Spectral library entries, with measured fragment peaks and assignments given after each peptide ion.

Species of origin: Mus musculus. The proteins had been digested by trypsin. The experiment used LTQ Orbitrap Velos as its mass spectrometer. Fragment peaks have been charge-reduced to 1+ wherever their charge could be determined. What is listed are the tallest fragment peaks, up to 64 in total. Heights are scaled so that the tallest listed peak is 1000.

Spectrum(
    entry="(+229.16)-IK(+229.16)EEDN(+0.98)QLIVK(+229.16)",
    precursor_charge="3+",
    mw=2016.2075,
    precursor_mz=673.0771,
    mass=[102.464, 108.837, 110.742, 124.267, 157.034, 161.286, 193.211, 198.685, 230.171, 246.985, 280.379, 327.000, 351.163, 356.527, 376.280, 413.884, 433.002, 471.159, 475.344, 478.288, 488.812, 542.805, 546.322, 588.435, 645.384, 667.754, 715.403, 715.891, 771.944, 772.455, 829.575, 944.602, 958.597, 971.000, 1073.627, 1188.656, 1215.402, 1219.885, 1316.717, 1860.098, 1949.250, 1999.206, 2017.226],
    RelativeIntensity=[16, 16, 17, 15, 18, 16, 19, 16, 53, 18, 16, 14, 16, 19, 65, 17, 18, 16, 51, 16, 56, 19, 87, 39, 27, 20, 46, 25, 29, 24, 194, 142, 38, 17, 225, 324, 18, 22, 43, 229, 17, 27, 1000],
    ann=["", "", "", "", "", "", "", "", "tag ion", "", "", "", "", "", "y1", "", "", "", "y2", "", "", "", "", "y3", "", "", "b8 2+", "", "b9 2+", "", "y5", "y6", "b4", "", "b5", "b6", "", "", "b7", "", "", "", "parent"]
)
Reliability: probable, 90%
Also possible: (+229.16)-IK(+229.16)EEDNQ(+0.98)LIVK(+229.16), outside chance, 10%

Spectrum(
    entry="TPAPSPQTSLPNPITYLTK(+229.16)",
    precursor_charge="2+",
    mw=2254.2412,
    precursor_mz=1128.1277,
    mass=[105.105, 115.087, 141.102, 157.097, 167.083, 169.097, 171.113, 183.148, 185.092, 187.223, 198.124, 199.108, 208.109, 212.103, 213.102, 226.119, 230.171, 234.900, 252.135, 270.145, 287.681, 294.181, 299.173, 309.156, 312.189, 313.150, 327.167, 353.183, 367.199, 370.024, 376.276, 396.188, 408.226, 410.204, 414.198, 422.241, 454.232, 477.323, 493.245, 499.292, 505.281, 509.272, 511.254, 512.114, 523.293, 578.298, 580.270, 590.410, 668.337, 686.348, 693.359, 753.473, 854.521, 855.510, 929.025, 1064.656, 1067.771, 1178.690, 1257.732, 1275.752, 1388.816, 1475.911, 1476.868, 1577.946],
    RelativeIntensity=[26, 80, 44, 34, 30, 89, 188, 31, 87, 31, 51, 189, 34, 196, 27, 334, 148, 28, 102, 140, 28, 34, 59, 168, 42, 29, 165, 55, 35, 26, 217, 146, 33, 104, 92, 55, 71, 330, 49, 37, 49, 101, 61, 30, 29, 30, 47, 286, 40, 40, 43, 247, 273, 77, 29, 599, 29, 41, 27, 1000, 56, 36, 29, 42],
    ann=["", "", "int PA-CO", "int PS-CO", "int PS-H2O", "int PA", "a2", "", "int PS", "", "int PQ-CO", "b2", "", "int PN", "", "int PQ", "tag ion", "", "b3-H2O", "b3", "", "", "", "int PNP", "", "int SPQ", "int PQT", "int PAPS", "b4", "", "y1", "", "", "int PSPQ", "int SPQT", "int LPNP", "b5", "y2", "", "", "", "", "int PSPQT", "", "", "int PAPSPQ", "", "y3", "", "int PNPITY", "", "y4", "y5", "", "", "y7", "", "y8", "y9-H2O", "y9", "", "", "", ""]
)
Reliability: secure, 99%

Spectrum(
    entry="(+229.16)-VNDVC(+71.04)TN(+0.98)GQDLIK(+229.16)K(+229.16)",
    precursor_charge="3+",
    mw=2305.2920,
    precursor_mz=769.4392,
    mass=[230.171, 284.138, 329.239, 340.187, 376.277, 430.246, 558.306, 657.375, 687.914, 694.636, 764.418, 825.459, 875.021, 875.510, 875.994, 959.706, 989.530, 990.046, 1039.061, 1039.580, 1047.504, 1048.494, 1077.631, 1259.811, 1347.614, 1640.133, 2149.183, 2288.285, 2306.304],
    RelativeIntensity=[39, 16, 20, 11, 14, 60, 44, 16, 15, 12, 18, 20, 27, 31, 12, 45, 28, 22, 26, 20, 55, 26, 11, 114, 33, 11, 207, 36, 1000],
    ann=["tag ion", "", "b1", "", "y1", "", "b3", "b4", "y8 2+", "", "", "y10 2+", "", "", "", "y4", "y13 2+", "", "", "", "b7", "", "", "y7", "b10", "", "", "", "parent"]
)
Reliability: secure, 99%

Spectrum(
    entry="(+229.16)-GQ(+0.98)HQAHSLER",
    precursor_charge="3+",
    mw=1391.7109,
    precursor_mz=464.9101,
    mass=[101.071, 110.072, 112.087, 158.093, 175.120, 181.110, 209.104, 225.099, 230.171, 254.148, 269.127, 287.137, 287.193, 304.163, 347.688, 367.718, 368.189, 388.242, 403.205, 411.717, 416.238, 422.721, 458.910, 467.225, 471.736, 474.748, 486.268, 488.747, 504.281, 525.302, 545.294, 553.296, 570.323, 609.807, 623.333, 624.316, 641.340, 653.361, 665.756, 681.356, 707.375, 712.378, 722.359, 724.390, 752.393, 811.278, 823.411, 840.438, 841.432, 861.456, 889.453, 894.122, 958.471, 977.492, 1014.175, 1027.937, 1085.251, 1124.214, 1219.592, 1235.602, 1318.993, 1357.696, 1375.701, 1392.727],
    RelativeIntensity=[291, 832, 24, 31, 323, 45, 60, 47, 29, 27, 28, 26, 22, 30, 29, 25, 41, 73, 28, 88, 585, 71, 121, 24, 37, 30, 23, 78, 833, 356, 25, 947, 288, 57, 93, 30, 1000, 179, 24, 693, 37, 751, 26, 51, 444, 27, 145, 134, 71, 107, 55, 23, 38, 54, 26, 29, 26, 23, 37, 78, 27, 32, 266, 761],
    ann=["imm Q", "imm H", "imm R-NH3", "y1-NH3", "y1", "int AH-CO", "int AH", "int HS", "tag ion", "", "", "y2-NH3", "b1", "y2", "y6-H2O 2+", "", "b5-NH3 2+", "a2", "", "y7-H2O 2+", "b2", "", "parent-H2O 3+", "int HSLE", "", "", "y4-H2O", "b7 2+", "y4", "a3", "b8 2+", "b3", "", "b9 2+", "y5-H2O", "y5-NH3", "y5", "a4", "", "b4", "", "y6", "", "", "b5", "", "y7-NH3", "y7", "", "a6", "b6", "", "b7-H2O", "y8", "", "", "", "", "", "", "", "", "", "parent"]
)
Reliability: secure, 99%

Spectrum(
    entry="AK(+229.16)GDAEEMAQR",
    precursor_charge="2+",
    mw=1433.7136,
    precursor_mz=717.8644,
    mass=[101.071, 102.055, 104.053, 112.087, 116.071, 137.771, 143.118, 150.585, 158.092, 159.703, 175.119, 200.102, 201.088, 218.705, 230.171, 259.091, 268.140, 269.124, 286.152, 286.349, 297.918, 303.177, 309.528, 330.134, 330.269, 340.162, 353.241, 357.190, 363.608, 371.211, 374.217, 386.263, 401.222, 429.304, 430.220, 465.745, 502.200, 505.256, 542.921, 601.352, 634.298, 672.391, 682.343, 698.406, 714.557, 773.434, 801.435, 834.380, 836.097, 902.472, 930.475, 1006.430, 1033.533, 1061.521, 1132.557, 1205.588, 1207.598, 1253.216, 1259.594, 1260.576, 1277.599, 1280.608, 1434.724],
    RelativeIntensity=[31, 35, 33, 38, 31, 16, 31, 15, 43, 23, 292, 45, 33, 19, 198, 29, 24, 37, 87, 18, 17, 41, 17, 35, 19, 45, 16, 39, 20, 18, 30, 40, 34, 59, 25, 30, 22, 165, 18, 248, 110, 46, 22, 18, 18, 39, 144, 399, 22, 35, 158, 66, 28, 120, 47, 49, 18, 19, 55, 171, 1000, 277, 619],
    ann=["imm Q", "imm E", "imm M", "imm R-NH3", "", "", "", "", "y1-NH3", "", "y1", "int AQ", "int AE", "", "tag ion", "", "", "", "y2-NH3", "", "", "y2", "", "int AEE", "", "", "", "y3-NH3", "", "", "y3", "", "b6 2+", "b2", "", "b7 2+", "", "y4", "", "b4", "y5", "b5", "y10 2+", "", "", "a6", "b6", "y7", "", "", "b7", "y9", "", "b8", "b9", "", "", "", "", "", "", "", "parent"]
)
Reliability: secure, 99%